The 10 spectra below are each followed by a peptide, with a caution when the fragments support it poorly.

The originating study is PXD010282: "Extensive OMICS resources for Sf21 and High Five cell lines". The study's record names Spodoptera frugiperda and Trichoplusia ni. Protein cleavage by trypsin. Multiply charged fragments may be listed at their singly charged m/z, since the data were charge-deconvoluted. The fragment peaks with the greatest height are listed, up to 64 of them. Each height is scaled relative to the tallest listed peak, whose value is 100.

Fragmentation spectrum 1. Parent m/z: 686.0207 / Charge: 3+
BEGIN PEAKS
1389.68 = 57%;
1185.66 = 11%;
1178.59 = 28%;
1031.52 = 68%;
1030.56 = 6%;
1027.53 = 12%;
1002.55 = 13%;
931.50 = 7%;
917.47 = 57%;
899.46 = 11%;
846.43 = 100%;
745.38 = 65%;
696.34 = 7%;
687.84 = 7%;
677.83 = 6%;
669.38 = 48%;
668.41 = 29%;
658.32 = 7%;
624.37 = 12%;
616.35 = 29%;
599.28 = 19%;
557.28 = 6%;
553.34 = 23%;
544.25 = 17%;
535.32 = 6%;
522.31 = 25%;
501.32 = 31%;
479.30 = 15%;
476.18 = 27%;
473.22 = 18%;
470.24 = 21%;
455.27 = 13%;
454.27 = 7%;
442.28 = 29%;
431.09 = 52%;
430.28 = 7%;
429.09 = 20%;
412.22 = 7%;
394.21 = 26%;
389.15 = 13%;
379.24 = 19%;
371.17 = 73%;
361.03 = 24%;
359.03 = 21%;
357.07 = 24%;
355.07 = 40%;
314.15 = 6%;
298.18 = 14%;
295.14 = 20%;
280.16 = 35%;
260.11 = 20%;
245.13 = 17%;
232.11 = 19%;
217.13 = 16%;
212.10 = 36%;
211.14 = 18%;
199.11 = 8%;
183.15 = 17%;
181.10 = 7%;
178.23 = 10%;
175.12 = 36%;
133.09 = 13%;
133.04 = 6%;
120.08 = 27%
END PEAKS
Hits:
- [Carbamyl]-APTVVGVPNFNATEDAAALR 0.65
- something else 0.35
Assignments: [(175.12, "y1+"), (430.28, "y4+"), (501.32, "y5+"), (616.35, "y6+"), (745.38, "y7+"), (846.43, "y8+"), (917.47, "y9+"), (1031.52, "y10+"), (1178.59, "y11+"), (1389.68, "y13+"), (212.10, "b2+"), (412.22, "b4+"), (899.46, "y9-H2O+"), (295.14, "b3-H2O+"), (394.21, "b4-H2O+"), (181.10, "int(PT-H2O)"), (199.11, "int(PT)"), (280.16, "int(PTV-H2O)"), (298.18, "int(PTV)"), (454.27, "int(PTVVG)"), (473.22, "int(PNFN)"), (544.25, "int(PNFNA)"), (553.34, "int(PTVVGV)"), (120.08, "imm F")]

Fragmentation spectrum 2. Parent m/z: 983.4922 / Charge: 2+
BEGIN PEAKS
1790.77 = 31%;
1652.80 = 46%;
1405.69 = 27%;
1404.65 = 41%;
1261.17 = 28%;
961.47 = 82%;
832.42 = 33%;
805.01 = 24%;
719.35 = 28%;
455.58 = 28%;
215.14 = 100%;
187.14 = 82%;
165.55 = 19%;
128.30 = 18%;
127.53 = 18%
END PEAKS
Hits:
- TLVTFSDIQELQSN[Deamidated]NQK 0.45
- TLVTFSDIQELQSNN[Deamidated]QK 0.35
- TLVTFSDIQELQSNNQ[Deamidated]K 0.05
- TLVTFSDIQELQ[Deamidated]SNNQK 0.05
The doubt is over which residue is modified.
Assignments (best match): [(719.35, "y6+"), (832.42, "y7+"), (961.47, "y8+"), (1404.65, "y12+"), (1652.80, "y14+"), (215.14, "b2+"), (187.14, "a2+")]

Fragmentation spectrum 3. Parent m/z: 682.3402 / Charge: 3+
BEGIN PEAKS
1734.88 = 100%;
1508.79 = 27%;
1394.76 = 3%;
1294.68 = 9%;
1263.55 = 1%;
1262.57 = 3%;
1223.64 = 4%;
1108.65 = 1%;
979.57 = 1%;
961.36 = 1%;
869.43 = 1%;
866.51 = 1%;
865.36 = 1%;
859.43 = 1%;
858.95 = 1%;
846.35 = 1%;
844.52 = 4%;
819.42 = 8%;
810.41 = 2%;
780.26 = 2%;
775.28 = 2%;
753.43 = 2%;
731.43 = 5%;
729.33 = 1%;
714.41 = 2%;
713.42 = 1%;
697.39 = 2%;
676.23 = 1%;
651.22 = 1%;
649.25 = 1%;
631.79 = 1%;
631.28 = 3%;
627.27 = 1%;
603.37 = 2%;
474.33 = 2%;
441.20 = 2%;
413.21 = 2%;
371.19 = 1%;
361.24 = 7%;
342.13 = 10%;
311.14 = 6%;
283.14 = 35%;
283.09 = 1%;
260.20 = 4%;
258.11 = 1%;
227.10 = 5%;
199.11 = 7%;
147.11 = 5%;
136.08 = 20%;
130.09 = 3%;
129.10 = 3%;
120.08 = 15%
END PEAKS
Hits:
- FYPEDVADELIQEITLK, carrying a sodium ion in place of a proton (+21.982 Da) at an undetermined site 0.90
Assignments: [(147.11, "y1+"), (260.20, "y2+"), (361.24, "y3+"), (474.33, "y4+"), (603.37, "y5+"), (731.43, "y6+"), (844.52, "y7+"), (1223.64, "y10+"), (1294.68, "y11+"), (697.39, "y12++"), (1508.79, "y13+"), (819.42, "y14++"), (1734.88, "y15+"), (311.14, "b2+"), (129.10, "y1-H2O+"), (130.09, "y1-NH3+"), (713.42, "y6-H2O+"), (714.41, "y6-NH3+"), (810.41, "y14-H2O++"), (858.95, "y15-H2O++"), (859.43, "y15-NH3++"), (283.14, "a2+"), (199.11, "int(PE-CO)"), (227.10, "int(PE)"), (258.11, "int(QE)"), (342.13, "int(PED)"), (371.19, "int(IQE)"), (441.20, "int(PEDV)"), (649.25, "int(PEDVAD[Cation:Na])"), (120.08, "imm F"), (136.08, "imm Y")]

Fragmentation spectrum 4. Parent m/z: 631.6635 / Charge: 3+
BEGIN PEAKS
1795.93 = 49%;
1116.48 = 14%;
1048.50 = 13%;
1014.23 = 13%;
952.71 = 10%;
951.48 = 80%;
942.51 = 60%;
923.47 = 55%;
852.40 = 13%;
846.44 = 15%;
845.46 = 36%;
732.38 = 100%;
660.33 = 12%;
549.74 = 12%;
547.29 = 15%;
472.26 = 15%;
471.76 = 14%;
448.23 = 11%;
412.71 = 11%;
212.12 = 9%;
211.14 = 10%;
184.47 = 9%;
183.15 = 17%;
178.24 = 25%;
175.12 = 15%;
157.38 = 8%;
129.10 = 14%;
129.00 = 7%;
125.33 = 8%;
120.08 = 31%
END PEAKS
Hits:
- [Formyl]-PWERPASVPIGQVWSR 0.75
- PWERPAS[Formyl]VPIGQVWSR 0.10
The doubt is over which residue is modified.
Assignments (best match): [(175.12, "y1+"), (448.23, "y3+"), (547.29, "y4+"), (732.38, "y6+"), (845.46, "y7+"), (942.51, "y8+"), (471.76, "y8++"), (852.40, "b7+"), (951.48, "b8+"), (923.47, "a8+"), (183.15, "int(PI-CO)"), (211.14, "int(PI)"), (472.26, "y8++ 13C")]

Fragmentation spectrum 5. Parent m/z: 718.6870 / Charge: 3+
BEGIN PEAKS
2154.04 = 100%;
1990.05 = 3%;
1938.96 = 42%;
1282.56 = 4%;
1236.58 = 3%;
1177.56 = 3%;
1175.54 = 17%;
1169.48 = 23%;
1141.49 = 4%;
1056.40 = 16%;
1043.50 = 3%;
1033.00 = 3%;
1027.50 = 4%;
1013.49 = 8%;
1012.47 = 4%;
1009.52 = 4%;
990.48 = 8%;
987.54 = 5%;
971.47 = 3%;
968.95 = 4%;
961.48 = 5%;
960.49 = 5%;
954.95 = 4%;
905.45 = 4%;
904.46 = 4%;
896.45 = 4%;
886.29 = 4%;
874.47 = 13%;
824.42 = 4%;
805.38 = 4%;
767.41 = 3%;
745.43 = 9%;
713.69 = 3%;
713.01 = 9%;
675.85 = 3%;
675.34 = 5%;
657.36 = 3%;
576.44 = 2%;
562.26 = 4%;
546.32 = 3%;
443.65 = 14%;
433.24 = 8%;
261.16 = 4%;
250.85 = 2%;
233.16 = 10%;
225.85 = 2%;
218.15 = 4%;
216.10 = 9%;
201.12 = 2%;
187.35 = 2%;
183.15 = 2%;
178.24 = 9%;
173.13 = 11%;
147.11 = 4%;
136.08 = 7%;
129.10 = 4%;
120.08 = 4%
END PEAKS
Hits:
- TNMEDDRVAILEAQLSQAK and a sodium ion in place of a proton (+21.982 Da), position not fixed by the fragments 0.90
Assignments: [(147.11, "y1+"), (218.15, "y2+"), (433.24, "y4+"), (546.32, "y5+"), (745.43, "y7+"), (874.47, "y8+"), (987.54, "y9+"), (904.46, "y16++"), (1938.96, "y17+"), (216.10, "b2+"), (968.95, "b17++"), (129.10, "y1-H2O+"), (201.12, "y2-NH3+"), (657.36, "y6-NH3+"), (713.01, "parent-NH3+++"), (2154.04, "parent+")]

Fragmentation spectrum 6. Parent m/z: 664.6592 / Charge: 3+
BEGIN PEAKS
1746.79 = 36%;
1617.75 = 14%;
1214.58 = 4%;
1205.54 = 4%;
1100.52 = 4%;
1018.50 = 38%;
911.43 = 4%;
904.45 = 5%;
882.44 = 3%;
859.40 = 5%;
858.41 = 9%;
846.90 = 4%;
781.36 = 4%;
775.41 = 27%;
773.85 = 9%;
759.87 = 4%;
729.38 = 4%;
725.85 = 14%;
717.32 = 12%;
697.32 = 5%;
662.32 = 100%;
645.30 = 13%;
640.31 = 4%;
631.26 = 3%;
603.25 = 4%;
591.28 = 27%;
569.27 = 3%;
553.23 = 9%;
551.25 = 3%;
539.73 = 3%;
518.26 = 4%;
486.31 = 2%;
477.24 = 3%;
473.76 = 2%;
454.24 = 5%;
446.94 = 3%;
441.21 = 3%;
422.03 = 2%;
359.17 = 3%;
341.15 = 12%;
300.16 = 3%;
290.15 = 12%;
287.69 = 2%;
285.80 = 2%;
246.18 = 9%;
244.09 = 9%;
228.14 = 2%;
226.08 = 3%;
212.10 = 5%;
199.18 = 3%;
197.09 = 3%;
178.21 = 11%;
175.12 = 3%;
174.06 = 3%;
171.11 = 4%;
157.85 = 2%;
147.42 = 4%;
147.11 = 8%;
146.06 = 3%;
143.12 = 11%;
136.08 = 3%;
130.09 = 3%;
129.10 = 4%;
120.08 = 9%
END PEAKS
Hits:
- GLELEPGNEQLASGLAEVK, carrying a calcium ion in place of two protons (+37.947 Da) at an undetermined site 0.40
- something else 0.60
Assignments: [(147.11, "y1+"), (246.18, "y2+"), (725.85, "y14++"), (846.90, "y16++"), (911.43, "y17++"), (171.11, "b2+"), (300.16, "b3+"), (1617.75, "b16+"), (1746.79, "b17+"), (129.10, "y1-H2O+"), (130.09, "y1-NH3+"), (781.36, "y15-H2O++"), (143.12, "a2+")]

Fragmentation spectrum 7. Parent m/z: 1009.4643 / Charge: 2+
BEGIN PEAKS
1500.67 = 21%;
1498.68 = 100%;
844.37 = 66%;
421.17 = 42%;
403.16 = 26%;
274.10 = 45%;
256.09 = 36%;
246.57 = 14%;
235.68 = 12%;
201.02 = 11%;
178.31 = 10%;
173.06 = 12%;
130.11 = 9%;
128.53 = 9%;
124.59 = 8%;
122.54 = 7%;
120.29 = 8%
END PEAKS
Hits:
- [Carbamyl]-ETFVPLTDIDYPYMRD 0.40
- something else 0.60
Assignments: [(844.37, "y6+"), (1498.68, "y12+"), (173.06, "b1+"), (274.10, "b2+"), (421.17, "b3+"), (256.09, "b2-H2O+"), (403.16, "b3-H2O+")]

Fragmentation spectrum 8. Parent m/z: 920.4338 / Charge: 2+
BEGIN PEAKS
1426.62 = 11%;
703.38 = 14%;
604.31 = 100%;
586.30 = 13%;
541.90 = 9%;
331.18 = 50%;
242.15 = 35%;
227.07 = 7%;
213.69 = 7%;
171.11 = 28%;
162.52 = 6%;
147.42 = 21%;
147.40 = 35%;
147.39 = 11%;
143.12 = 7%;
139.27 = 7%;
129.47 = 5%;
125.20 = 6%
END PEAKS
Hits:
- VAAATGNEM[Oxidation]FEVPTGW[Oxidation]K 0.30
- VAAATGNEM[Oxidation]FEVP[Oxidation]TGWK 0.05
- something else 0.65
The doubt is over which residue is modified.
Assignments (best match): [(604.31, "y5+"), (703.38, "y6+"), (1426.62, "y12+"), (171.11, "b2+"), (242.15, "b3+"), (331.18, "y2-H2O+"), (586.30, "y5-H2O+"), (143.12, "a2+")]

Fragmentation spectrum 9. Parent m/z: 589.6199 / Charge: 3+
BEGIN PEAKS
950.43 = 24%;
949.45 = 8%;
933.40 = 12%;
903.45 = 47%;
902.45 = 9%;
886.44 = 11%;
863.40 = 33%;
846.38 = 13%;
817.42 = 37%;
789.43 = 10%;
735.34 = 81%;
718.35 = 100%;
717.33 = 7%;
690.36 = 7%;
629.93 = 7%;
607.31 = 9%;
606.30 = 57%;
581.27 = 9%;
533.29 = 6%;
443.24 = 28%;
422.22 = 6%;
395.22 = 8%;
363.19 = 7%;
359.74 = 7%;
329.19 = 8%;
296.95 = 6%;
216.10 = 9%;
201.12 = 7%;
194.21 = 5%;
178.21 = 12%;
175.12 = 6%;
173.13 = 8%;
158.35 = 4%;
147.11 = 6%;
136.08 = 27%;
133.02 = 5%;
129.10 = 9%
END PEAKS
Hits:
- IFRN[Deamidated]GEVSQEYNGPR 0.90
Precursor mass error: -0.3 ppm
Assignments: [(175.12, "y1+"), (329.19, "y3+"), (443.24, "y4+"), (606.30, "y5+"), (735.34, "y6+"), (863.40, "y7+"), (950.43, "y8+"), (718.35, "b6+"), (817.42, "b7+"), (717.33, "y6-H2O+"), (846.38, "y7-NH3+"), (933.40, "y8-NH3+"), (581.27, "y10-NH3++"), (886.44, "b8-H2O+"), (690.36, "a6+"), (789.43, "a7+"), (216.10, "int(SQ)"), (136.08, "imm Y")]

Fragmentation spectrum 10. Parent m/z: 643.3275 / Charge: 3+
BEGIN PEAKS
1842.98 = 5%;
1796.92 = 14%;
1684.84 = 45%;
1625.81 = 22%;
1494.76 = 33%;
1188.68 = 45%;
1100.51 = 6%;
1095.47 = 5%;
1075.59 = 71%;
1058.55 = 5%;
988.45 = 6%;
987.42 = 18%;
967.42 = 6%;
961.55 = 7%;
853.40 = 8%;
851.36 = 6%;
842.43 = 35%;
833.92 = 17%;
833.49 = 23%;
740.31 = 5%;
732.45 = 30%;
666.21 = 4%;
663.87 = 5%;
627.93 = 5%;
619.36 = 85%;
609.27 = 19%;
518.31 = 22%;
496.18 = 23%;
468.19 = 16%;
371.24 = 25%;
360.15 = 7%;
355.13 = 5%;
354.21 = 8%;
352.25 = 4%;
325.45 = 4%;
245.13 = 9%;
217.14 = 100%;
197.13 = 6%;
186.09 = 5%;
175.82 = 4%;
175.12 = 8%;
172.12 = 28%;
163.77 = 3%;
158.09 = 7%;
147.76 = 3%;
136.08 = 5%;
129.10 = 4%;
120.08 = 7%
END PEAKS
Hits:
- MIN[Deamidated]ENHINQTITFPVR 0.75
- MINEN[Deamidated]HINQTITFPVR 0.20
The doubt is over which residue is modified.
Assignments (best match): [(175.12, "y1+"), (371.24, "y3+"), (518.31, "y4+"), (619.36, "y5+"), (732.45, "y6+"), (833.49, "y7+"), (961.55, "y8+"), (1075.59, "y9+"), (1188.68, "y10+"), (842.43, "y14++"), (1796.92, "y15+"), (245.13, "b2+"), (360.15, "b3+"), (740.31, "b6+"), (853.40, "b7+"), (967.42, "b8+"), (158.09, "y1-NH3+"), (354.21, "y3-NH3+"), (1058.55, "y9-NH3+"), (833.92, "y14-NH3++"), (217.14, "a2+"), (197.13, "int(PV)"), (496.18, "int(N[Deamidated]ENH)"), (120.08, "imm F")]